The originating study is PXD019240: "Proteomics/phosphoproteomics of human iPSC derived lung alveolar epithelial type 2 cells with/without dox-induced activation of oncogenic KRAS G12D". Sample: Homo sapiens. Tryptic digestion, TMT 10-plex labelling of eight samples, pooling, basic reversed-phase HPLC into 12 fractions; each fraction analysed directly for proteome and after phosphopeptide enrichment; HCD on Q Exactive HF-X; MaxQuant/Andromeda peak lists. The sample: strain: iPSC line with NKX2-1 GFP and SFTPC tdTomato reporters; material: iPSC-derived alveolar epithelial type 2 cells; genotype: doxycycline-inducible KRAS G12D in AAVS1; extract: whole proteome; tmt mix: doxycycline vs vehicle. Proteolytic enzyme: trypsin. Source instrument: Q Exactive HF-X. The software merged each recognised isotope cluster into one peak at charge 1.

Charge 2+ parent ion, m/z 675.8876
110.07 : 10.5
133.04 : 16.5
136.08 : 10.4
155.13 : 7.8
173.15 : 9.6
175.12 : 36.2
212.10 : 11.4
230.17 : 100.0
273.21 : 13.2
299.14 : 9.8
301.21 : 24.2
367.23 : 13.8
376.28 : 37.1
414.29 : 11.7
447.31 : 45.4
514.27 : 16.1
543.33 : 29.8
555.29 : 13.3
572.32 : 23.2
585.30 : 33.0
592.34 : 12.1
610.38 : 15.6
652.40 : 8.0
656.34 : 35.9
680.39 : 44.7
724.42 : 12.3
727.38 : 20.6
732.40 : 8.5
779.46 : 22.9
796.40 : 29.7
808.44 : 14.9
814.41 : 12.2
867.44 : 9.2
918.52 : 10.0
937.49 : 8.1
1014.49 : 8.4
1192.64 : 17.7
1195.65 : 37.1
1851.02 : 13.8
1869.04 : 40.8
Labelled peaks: 175.12 is y1; 572.32 is y5; 808.44 is y7; 937.49 is y8; 301.21 is b1; 414.29 is b2; 543.33 is b3; 680.39 is b4; 779.46 is b5; 555.29 is y5-NH3; 273.21 is a1; 652.40 is a4; 299.14 is int. PNS; 110.07 is H immonium; 230.17 is tag ion
Proposed peptide: (tmt)-ALEHVPNSVR
Conf.: 99%
Modified residues: a TMT 6/10/11-plex tag on the N-terminus | Molecular formula: C56[13C]4H100N17[15N]O17 | Monoisotopic mass: 1349.7618 Da | Mass error: -0.9 ppm | Share of listed intensity explained: 43% | Bonds covered: 6 of 9 | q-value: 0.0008 | Source protein: Pre-mRNA-processing factor 6 (PRPF6, O94906) | Position in protein: 396-405 | Organism: Homo sapiens